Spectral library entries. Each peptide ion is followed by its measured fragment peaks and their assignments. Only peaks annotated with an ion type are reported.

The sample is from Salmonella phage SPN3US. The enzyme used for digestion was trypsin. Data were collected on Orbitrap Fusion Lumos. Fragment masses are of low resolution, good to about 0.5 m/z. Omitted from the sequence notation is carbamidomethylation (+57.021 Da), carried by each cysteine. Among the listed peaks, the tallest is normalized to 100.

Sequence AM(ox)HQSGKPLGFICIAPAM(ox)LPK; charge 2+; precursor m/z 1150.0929
<pre>
110.01 (54) imm H
244.09 (100) y2
356.17 (31) b3
357.18 (34) y3
484.32 (40) b4
504.10 (35) y4
558.30 (32) y5-NH3
571.21 (35) b5
575.28 (35) y5
672.23 (88) y6
743.33 (41) y7
1041.36 (33) y19²⁺
</pre>
Match probability: 0.99